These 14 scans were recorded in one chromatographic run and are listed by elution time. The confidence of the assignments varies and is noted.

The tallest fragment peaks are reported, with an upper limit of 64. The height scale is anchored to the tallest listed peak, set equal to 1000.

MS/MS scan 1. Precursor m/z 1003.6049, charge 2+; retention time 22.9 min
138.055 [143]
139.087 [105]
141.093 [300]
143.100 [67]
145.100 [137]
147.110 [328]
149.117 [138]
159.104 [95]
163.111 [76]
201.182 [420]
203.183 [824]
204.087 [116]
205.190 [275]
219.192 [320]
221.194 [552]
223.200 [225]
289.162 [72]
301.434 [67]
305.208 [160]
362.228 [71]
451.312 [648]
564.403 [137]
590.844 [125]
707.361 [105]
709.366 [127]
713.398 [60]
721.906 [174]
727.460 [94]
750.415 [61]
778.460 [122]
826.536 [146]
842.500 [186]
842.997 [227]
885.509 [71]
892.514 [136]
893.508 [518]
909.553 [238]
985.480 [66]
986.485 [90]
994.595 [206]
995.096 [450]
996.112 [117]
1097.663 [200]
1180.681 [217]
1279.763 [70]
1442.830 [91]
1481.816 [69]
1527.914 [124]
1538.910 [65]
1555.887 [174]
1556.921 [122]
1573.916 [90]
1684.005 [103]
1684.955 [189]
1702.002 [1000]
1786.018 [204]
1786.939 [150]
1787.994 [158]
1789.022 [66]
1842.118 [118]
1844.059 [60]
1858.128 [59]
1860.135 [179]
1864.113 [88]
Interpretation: [iTRAQ8plex]-GK[iTRAQ8plex]DRDVYIK[iTRAQ8plex], secure
Share of listed intensity explained: 29%
Taxon: Penaeus vannamei
Neutral mass: 2005.195 Da
Stretches of unproven order: K2-D3, R4-D5
Explained peaks: 451.312 (y1) | 995.096 (p-NH3^2) | 909.553 (b3) | 1180.681 (b5) | 994.595 (p-H2O^2) | 1097.663 (y6) | 1555.887 (b8) | 721.906 (b7^2) | 305.208 (whole tag) | 826.536 (y4) | 564.403 (y2) | 892.514 (b3-NH3) | 590.844 (b5^2) | 778.460 (b8^2) | 727.460 (y3) | 1442.830 (b7) | 362.228 (b1) | 1279.763 (b6) | 713.398 (b7-NH3^2)

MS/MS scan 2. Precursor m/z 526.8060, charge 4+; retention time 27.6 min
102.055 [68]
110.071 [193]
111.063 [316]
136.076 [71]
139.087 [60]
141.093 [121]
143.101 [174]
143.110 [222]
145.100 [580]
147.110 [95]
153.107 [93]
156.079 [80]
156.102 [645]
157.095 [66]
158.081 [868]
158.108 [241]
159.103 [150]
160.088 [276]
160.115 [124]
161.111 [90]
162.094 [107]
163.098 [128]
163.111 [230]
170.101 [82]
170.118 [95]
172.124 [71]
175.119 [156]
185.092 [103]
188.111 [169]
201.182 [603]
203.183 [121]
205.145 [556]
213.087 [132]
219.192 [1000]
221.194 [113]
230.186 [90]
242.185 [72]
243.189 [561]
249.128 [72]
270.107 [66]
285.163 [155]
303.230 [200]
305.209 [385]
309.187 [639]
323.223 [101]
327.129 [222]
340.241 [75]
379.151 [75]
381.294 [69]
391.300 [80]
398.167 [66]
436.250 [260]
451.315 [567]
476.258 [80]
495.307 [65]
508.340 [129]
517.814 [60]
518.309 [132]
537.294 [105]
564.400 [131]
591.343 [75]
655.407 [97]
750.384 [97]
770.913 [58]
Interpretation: [iTRAQ8plex]-MTPDK[iTRAQ8plex]TEEIK[iTRAQ8plex], probable
Share of listed intensity explained: 13%
Taxon: Penaeus vannamei
Neutral mass: 2103.195 Da
Stretches of unproven order: P3-K5, T6-E8
Explained peaks: 451.315 (y1) | 305.209 (whole tag) | 436.250 (b1) | 564.400 (y2) | 537.294 (b2) | 591.343 (b5^2) | 102.055 (imm(E)) | 770.913 (b8^2)

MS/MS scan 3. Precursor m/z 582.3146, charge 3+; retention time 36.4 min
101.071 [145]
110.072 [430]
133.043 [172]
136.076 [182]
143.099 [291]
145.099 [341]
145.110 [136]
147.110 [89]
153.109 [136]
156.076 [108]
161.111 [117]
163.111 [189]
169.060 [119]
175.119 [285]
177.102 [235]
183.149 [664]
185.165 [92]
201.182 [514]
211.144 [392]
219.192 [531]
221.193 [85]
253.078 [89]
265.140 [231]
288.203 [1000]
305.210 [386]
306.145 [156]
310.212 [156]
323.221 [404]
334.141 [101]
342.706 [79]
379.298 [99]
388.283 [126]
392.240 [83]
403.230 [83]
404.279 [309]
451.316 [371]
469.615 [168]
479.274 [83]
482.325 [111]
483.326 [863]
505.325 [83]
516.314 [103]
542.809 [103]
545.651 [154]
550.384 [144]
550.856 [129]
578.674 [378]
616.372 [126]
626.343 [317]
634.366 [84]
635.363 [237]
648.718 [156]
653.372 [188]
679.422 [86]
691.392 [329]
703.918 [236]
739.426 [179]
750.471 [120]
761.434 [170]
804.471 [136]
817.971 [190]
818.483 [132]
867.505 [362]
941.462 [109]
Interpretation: [iTRAQ8plex]-VTEGIC[Carbamidomethyl]QHIDIR, secure
Share of listed intensity explained: 28%
Taxon: Penaeus vannamei
Neutral mass: 1743.922 Da
Stretches of unproven order: C6-Q7
Explained peaks: 288.203 (y2) | 110.072 (imm(H)) | 305.210 (whole tag) | 691.392 (b4) | 404.279 (b1) | 175.119 (y1) | 635.363 (y5-H2O) | 653.372 (y5) | 133.043 (imm(C(cam))) | 101.071 (imm(Q)) | 804.471 (b5) | 941.462 (y7) | 516.314 (y4) | 634.366 (b3) | 403.230 (y3) | 505.325 (b2)

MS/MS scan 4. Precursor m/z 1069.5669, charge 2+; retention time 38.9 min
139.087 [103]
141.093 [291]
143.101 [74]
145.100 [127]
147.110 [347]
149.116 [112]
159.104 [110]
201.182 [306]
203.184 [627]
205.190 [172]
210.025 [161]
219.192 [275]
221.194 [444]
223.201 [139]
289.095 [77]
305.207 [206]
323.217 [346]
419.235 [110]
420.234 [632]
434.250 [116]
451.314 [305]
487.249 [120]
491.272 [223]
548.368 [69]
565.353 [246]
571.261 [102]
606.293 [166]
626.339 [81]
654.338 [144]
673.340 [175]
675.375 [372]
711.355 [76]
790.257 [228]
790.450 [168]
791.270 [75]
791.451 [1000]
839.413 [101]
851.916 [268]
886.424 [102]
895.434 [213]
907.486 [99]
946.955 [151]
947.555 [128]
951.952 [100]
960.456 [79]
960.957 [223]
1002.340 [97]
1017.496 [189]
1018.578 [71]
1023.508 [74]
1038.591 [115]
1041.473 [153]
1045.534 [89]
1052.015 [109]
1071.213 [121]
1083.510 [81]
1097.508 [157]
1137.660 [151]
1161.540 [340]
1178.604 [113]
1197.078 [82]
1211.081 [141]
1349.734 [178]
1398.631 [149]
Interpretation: [iTRAQ8plex]-SNQFYESGDIEIK[iTRAQ8plex], uncertain
Neutral mass: 2137.119 Da
Explained peaks: 451.314 (y1)

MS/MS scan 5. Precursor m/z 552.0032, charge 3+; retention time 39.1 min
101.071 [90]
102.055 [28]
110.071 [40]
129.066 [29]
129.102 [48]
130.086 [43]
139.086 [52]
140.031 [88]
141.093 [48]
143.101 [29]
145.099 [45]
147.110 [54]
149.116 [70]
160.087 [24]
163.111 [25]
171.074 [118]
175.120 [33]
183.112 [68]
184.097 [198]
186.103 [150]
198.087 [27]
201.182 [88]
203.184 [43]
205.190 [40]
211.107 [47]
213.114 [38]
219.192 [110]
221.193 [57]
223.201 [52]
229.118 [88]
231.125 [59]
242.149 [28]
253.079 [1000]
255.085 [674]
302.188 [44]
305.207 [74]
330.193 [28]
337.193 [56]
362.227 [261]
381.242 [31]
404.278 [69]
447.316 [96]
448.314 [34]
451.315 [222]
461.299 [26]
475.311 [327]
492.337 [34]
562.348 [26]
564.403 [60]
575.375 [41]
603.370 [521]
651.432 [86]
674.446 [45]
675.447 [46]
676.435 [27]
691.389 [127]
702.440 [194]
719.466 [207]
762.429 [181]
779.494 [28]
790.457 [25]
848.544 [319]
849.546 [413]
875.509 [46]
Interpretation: [iTRAQ8plex]-VGTEALQSLK[iTRAQ8plex], probable
Share of listed intensity explained: 14%
Neutral mass: 1652.988 Da
Stretches of unproven order: none
Explained peaks: 451.315 (y1) | 762.429 (b5) | 691.389 (b4) | 101.071 (imm(Q)) | 651.432 (y3) | 404.278 (b1) | 564.403 (y2) | 875.509 (b6) | 381.242 (y4-H2O^2) | 779.494 (y4) | 102.055 (imm(E)) | 461.299 (b2) | 562.348 (b3)

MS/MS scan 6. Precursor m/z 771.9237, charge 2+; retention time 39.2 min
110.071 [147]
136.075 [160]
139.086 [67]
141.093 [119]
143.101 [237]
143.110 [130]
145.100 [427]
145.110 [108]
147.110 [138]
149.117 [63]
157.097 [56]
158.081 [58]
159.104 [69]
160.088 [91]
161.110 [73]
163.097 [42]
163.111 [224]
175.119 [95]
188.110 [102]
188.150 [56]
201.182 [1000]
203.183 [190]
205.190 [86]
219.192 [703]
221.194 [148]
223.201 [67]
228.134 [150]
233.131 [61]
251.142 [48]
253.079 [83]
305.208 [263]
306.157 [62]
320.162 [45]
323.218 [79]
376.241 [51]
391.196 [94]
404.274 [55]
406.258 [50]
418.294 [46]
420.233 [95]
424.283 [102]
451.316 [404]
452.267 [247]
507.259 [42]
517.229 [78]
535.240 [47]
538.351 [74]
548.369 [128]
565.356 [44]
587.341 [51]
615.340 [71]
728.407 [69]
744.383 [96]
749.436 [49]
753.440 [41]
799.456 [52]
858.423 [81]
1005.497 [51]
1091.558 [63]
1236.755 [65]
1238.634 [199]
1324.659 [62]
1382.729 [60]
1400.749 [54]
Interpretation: [iTRAQ8plex]-FYENFSK[iTRAQ8plex], probable
Share of listed intensity explained: 18%
Neutral mass: 1541.833 Da
Stretches of unproven order: none
Explained peaks: 451.316 (y1) | 305.208 (whole tag) | 136.075 (imm(Y)) | 424.283 (a1) | 744.383 (b3) | 858.423 (b4) | 538.351 (y2) | 615.340 (b2) | 1091.558 (y6) | 799.456 (y4) | 587.341 (a2) | 1005.497 (b5)

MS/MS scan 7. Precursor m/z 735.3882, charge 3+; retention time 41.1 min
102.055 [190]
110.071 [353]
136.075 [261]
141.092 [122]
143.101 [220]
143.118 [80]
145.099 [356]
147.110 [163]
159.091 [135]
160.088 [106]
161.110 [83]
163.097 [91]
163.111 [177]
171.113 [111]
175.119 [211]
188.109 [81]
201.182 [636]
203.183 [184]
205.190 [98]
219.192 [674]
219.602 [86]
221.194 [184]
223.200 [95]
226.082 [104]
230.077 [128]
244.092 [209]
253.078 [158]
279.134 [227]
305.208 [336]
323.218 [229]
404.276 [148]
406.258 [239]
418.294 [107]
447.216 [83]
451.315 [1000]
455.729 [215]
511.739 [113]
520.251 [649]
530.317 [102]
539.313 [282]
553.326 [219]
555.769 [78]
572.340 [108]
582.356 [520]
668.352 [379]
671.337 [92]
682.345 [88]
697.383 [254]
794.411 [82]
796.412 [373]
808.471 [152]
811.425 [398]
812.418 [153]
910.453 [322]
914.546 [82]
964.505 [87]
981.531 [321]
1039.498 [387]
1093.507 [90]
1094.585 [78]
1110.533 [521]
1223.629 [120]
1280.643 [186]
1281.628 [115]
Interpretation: [iTRAQ8plex]-TFDQNEALGLNDMK[iTRAQ8plex], secure
Share of listed intensity explained: 39%
Taxon: Penaeus vannamei
Neutral mass: 2203.143 Da
Stretches of unproven order: none
Explained peaks: 451.315 (y1) | 1110.533 (b7) | 582.356 (y2) | 811.425 (y4) | 1039.498 (b6) | 668.352 (b3) | 796.412 (b4) | 910.453 (b5) | 981.531 (y6) | 697.383 (y3) | 406.258 (b1) | 553.326 (b2) | 102.055 (imm(E)) | 1280.643 (b9) | 1093.507 (b7-NH3) | 964.505 (y6-NH3)

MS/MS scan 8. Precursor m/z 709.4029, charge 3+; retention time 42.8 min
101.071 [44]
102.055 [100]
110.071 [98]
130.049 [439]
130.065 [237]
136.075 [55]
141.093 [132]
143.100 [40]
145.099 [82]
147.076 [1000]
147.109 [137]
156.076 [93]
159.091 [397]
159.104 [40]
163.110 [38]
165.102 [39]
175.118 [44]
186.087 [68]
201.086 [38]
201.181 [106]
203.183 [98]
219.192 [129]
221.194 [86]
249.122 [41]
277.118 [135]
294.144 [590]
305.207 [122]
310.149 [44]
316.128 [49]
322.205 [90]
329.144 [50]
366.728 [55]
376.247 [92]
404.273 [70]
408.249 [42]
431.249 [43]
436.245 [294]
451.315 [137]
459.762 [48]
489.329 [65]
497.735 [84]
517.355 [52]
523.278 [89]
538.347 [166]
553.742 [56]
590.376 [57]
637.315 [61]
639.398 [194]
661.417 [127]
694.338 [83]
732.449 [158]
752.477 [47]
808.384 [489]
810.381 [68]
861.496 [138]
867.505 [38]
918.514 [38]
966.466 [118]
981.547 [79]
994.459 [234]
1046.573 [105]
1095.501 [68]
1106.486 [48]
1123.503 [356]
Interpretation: [iTRAQ8plex]-ALTAAEGQVNDLTSK[iTRAQ8plex], secure
Share of listed intensity explained: 19%
Taxon: Penaeus vannamei
Neutral mass: 2125.187 Da
Stretches of unproven order: none
Explained peaks: 639.398 (y3) | 538.347 (y2) | 732.449 (b5) | 861.496 (b6) | 451.315 (y1) | 661.417 (b4) | 1046.573 (b8) | 102.055 (imm(E)) | 376.247 (b1) | 981.547 (y6) | 489.329 (b2) | 590.376 (b3) | 752.477 (y4) | 101.071 (imm(Q)) | 867.505 (y5) | 918.514 (b7)

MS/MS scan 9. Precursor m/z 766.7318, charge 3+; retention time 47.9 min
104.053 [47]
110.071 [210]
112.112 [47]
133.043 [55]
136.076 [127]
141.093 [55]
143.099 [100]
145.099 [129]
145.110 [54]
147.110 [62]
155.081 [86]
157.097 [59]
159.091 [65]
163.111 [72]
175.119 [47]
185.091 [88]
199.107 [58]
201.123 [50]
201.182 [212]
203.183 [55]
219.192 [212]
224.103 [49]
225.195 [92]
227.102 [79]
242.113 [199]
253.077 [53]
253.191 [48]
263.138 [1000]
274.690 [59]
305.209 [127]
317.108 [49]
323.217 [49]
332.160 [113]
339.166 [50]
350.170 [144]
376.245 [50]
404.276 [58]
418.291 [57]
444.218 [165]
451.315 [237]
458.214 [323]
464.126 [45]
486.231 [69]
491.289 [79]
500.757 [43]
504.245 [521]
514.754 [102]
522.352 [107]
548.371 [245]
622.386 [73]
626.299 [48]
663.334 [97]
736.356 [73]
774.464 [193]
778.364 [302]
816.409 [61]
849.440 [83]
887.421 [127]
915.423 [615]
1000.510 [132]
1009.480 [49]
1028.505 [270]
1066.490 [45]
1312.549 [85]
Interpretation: [iTRAQ8plex]-AMNDLC[Carbamidomethyl]GMDLVPEPK[iTRAQ8plex], probable
Share of listed intensity explained: 16%
Neutral mass: 2297.174 Da
Stretches of unproven order: M2-D4, M8-D9, L10-V11, P12-E13
Explained peaks: 548.371 (y2) | 451.315 (y1) | 774.464 (y4) | 305.209 (whole tag) | 1312.549 (b9) | 849.440 (b5) | 736.356 (b4) | 274.690 (y2^2) | 133.043 (imm(C(cam))) | 376.245 (b1) | 1009.480 (b6) | 104.053 (imm(M)) | 1066.490 (b7)

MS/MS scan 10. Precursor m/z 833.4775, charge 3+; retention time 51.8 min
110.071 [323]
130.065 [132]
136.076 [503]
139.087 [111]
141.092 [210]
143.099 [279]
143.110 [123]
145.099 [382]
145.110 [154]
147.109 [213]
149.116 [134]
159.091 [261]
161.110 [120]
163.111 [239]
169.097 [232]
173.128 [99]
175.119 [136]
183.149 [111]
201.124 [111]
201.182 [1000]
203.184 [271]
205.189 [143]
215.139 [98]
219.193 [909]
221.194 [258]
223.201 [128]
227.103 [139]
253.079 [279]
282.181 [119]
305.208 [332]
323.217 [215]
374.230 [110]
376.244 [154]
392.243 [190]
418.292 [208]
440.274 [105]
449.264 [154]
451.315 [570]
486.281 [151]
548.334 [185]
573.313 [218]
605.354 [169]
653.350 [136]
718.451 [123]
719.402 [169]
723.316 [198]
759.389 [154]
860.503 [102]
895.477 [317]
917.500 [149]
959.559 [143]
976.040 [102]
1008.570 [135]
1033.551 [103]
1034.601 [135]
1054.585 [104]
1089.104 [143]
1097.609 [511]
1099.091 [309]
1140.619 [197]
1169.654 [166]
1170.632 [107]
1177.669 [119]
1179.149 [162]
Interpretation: [iTRAQ8plex]-SGVGIAAMSVMRPELIMK[iTRAQ8plex], probable
Share of listed intensity explained: 12%
Neutral mass: 2497.411 Da
Stretches of unproven order: M8-V10, M11-M17
Explained peaks: 451.315 (y1) | 392.243 (b1) | 548.334 (b3) | 605.354 (b4) | 449.264 (b2) | 718.451 (b5) | 1177.669 (b10) | 976.040 (y15^2) | 860.503 (b7)

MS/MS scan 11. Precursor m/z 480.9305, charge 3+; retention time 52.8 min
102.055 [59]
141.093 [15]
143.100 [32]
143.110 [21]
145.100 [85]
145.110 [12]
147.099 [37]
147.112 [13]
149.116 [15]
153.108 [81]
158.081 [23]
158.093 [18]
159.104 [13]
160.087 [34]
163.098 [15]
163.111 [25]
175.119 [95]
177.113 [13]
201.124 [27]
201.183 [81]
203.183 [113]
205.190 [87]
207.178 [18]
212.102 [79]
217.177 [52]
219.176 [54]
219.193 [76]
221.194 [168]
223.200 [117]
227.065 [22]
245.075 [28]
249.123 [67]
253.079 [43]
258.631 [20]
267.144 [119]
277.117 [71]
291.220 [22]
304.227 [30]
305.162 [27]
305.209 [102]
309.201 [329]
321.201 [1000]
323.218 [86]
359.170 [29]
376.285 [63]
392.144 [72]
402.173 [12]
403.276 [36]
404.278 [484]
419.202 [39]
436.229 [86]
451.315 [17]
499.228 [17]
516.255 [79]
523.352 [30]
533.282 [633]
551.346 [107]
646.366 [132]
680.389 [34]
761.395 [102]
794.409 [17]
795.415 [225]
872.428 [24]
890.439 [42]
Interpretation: [iTRAQ8plex]-VFEDLPNFR, secure
Share of listed intensity explained: 49%
Taxon: Penaeus vannamei
Neutral mass: 1439.770 Da
Stretches of unproven order: N7-F8
Explained peaks: 533.282 (y4) | 404.278 (b1) | 795.415 (b4) | 646.366 (y5) | 267.144 (y4^2) | 551.346 (b2) | 761.395 (y6) | 175.119 (y1) | 436.229 (y3) | 212.102 (int. PN) | 516.255 (y4-NH3) | 392.144 (int. FED) | 277.117 (int. FE) | 249.123 (int. FE-CO) | 376.285 (a1) | 102.055 (imm(E)) | 890.439 (y7) | 419.202 (y3-NH3) | 680.389 (b3) | 523.352 (a2) | 359.170 (int. PNF) | 245.075 (int. ED) | 305.162 (y2-NH3) | 872.428 (y7-H2O) | 227.065 (int. ED-H2O) | 258.631 (y4-NH3^2) | 158.093 (y1-NH3)

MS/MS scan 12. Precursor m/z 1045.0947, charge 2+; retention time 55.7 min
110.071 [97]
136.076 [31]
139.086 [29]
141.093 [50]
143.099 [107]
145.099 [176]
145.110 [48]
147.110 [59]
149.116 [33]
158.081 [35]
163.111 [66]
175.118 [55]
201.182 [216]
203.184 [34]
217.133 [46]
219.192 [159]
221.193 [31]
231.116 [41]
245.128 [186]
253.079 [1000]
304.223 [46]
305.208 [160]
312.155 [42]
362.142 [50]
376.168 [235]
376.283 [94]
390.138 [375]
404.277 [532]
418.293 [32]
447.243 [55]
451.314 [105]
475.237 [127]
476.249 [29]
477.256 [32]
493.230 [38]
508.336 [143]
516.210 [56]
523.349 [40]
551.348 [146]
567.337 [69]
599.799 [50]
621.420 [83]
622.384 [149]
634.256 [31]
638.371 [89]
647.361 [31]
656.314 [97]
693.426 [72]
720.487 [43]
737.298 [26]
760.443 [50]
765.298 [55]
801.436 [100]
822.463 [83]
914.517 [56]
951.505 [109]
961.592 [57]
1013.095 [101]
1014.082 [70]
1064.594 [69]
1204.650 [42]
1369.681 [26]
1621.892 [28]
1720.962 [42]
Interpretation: [iTRAQ8plex]-VFAAEEISAM[Oxidation]VLGK[iTRAQ8plex], secure
Share of listed intensity explained: 30%
Neutral mass: 2088.175 Da
Stretches of unproven order: S8-M10
Explained peaks: 404.277 (b1) | 622.384 (b3) | 551.348 (b2) | 508.336 (y2) | 951.505 (b6) | 451.314 (y1) | 1013.095 (p-CH4SO^2) | 376.283 (a1) | 621.420 (y3) | 822.463 (b5) | 693.426 (b4) | 1064.594 (b7) | 961.592 (y7-CH4SO) | 720.487 (y4) | 1204.650 (b9-H2O) | 523.349 (a2) | 1621.892 (y13-CH4SO) | 1369.681 (b10)

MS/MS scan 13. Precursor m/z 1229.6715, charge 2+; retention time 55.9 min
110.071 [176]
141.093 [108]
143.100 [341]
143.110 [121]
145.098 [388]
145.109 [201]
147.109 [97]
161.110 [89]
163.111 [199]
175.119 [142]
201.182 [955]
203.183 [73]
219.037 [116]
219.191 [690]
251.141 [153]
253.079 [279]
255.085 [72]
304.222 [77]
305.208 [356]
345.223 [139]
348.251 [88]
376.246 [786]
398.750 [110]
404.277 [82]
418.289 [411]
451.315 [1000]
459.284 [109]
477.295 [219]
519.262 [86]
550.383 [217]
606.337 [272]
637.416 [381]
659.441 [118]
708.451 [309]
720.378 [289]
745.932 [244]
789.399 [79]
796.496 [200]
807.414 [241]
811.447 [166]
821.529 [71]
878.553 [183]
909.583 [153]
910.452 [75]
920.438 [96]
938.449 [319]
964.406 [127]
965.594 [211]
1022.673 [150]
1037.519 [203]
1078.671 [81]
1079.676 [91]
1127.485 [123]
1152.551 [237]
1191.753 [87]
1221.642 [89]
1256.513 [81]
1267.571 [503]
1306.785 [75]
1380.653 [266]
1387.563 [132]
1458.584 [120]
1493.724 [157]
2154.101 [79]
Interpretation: [iTRAQ8plex]-ATENSMVDDLISGIASVK[iTRAQ8plex], secure
Share of listed intensity explained: 50%
Taxon: Penaeus vannamei
Neutral mass: 2457.328 Da
Stretches of unproven order: none
Explained peaks: 451.315 (y1) | 376.246 (b1) | 1267.571 (b9) | 637.416 (y3) | 305.208 (whole tag) | 938.449 (b6) | 708.451 (y4) | 720.378 (b4) | 606.337 (b3) | 1380.653 (b10) | 807.414 (b5) | 1152.551 (b8) | 477.295 (b2) | 550.383 (y2) | 965.594 (y7) | 1037.519 (b7) | 878.553 (y6) | 1493.724 (b11) | 459.284 (b2-H2O) | 920.438 (b6-H2O) | 1079.676 (y8+i) | 348.251 (a1) | 1191.753 (y9) | 1078.671 (y8) | 789.399 (b5-H2O) | 1306.785 (y10) | 910.452 (a6) | 821.529 (y5)

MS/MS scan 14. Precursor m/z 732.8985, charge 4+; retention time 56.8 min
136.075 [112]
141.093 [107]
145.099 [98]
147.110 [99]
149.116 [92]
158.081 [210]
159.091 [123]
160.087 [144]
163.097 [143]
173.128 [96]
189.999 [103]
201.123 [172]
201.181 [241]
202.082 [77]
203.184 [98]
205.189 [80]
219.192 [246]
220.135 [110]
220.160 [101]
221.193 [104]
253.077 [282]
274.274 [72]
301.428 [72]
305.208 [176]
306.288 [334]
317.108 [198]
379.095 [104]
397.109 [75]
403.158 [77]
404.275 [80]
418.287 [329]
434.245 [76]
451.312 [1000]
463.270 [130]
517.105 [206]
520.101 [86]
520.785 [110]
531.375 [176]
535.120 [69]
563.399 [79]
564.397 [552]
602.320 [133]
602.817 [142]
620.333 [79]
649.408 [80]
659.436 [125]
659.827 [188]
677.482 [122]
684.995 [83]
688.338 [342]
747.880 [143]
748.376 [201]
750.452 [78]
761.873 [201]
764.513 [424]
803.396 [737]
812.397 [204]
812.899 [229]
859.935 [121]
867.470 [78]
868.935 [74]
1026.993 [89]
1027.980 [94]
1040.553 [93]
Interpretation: [iTRAQ8plex]-IIQHEDYNGFTISNDISLLK[iTRAQ8plex], uncertain; else [iTRAQ8plex]-IIQHEDYNGFTLSNDISLLK[iTRAQ8plex], outside chance
I/L variants: identical fragment masses.
Neutral mass: 2927.565 Da
Explained peaks (top candidate): 451.312 (y1) | 803.396 (b11-NH3^2) | 564.397 (y2) | 764.513 (y4) | 418.287 (b1) | 317.108 (int. SND) | 305.208 (whole tag) | 531.375 (b2) | 602.817 (b7^2+i) | 602.320 (b7^2) | 463.270 (b5^2) | 659.436 (b3) | 677.482 (y3) | 859.935 (b12-NH3^2) | 136.075 (imm(Y)) | 520.785 (b6^2) | 1040.553 (b6)

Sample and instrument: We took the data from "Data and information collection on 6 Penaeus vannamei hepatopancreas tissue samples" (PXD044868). Sample: Penaeus vannamei. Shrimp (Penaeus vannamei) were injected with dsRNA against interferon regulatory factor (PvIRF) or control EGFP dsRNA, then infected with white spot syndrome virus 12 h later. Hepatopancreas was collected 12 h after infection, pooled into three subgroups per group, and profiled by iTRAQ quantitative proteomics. Sample conditions: material: hepatopancreas; treatment: white spot syndrome virus infection; time: 12 h post infection. The protein sample was treated with trypsin for digestion. Instrument of acquisition: Q Exactive HF.